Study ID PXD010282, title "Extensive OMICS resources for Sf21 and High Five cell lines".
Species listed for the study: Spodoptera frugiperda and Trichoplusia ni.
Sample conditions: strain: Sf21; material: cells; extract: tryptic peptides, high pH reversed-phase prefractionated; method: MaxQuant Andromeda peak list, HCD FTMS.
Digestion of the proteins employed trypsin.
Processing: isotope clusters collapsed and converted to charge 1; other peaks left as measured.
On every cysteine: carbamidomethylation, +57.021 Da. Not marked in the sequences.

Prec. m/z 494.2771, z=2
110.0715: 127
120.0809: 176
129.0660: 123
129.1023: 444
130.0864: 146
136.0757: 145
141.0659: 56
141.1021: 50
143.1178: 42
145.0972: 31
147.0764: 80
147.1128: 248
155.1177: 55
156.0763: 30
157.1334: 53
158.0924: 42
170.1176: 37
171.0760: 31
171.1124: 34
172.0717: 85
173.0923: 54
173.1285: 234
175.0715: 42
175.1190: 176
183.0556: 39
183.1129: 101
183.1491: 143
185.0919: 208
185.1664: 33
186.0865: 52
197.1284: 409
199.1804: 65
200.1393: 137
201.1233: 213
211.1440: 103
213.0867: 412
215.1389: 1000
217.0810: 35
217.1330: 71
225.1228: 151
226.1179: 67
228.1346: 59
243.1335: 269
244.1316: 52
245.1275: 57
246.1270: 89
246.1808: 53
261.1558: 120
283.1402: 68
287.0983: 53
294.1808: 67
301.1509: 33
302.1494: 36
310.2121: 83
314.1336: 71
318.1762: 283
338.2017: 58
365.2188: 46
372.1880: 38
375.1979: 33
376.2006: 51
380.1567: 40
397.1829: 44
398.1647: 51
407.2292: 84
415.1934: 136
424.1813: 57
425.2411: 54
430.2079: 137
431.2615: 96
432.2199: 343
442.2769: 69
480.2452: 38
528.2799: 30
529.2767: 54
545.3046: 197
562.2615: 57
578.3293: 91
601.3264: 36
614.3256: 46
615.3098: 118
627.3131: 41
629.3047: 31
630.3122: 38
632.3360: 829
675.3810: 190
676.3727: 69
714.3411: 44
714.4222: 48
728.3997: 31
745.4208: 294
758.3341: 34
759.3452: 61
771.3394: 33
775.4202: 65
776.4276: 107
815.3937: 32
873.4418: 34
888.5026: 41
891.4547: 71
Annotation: 147.1128 y1 +K, 261.1558 y2 +N, 318.1762 y3 +G, 432.2199 y4 +N, 545.3046 y5 +L, 632.3360 y6 +S, 745.4208 y7 +I, 243.1335 b2 +EL, 129.1023 y1-H2O, 130.0864 y1-NH3, 244.1316 y2-NH3, 301.1509 y3-NH3, 415.1934 y4-NH3, 528.2799 y5-NH3, 614.3256 y6-H2O, 615.3098 y6-NH3, 728.3997 y7-NH3, 225.1228 b2-H2O, 425.2411 b4-H2O, 215.1389 a2, 372.1880 SLNG internal
Interpretation: ELISLNGNK (confidence 99%)
Modifications: none
Calculated mass: 986.5397 Da
Share of listed intensity explained: 43%
Backbone bonds with an ion: 7 of 8
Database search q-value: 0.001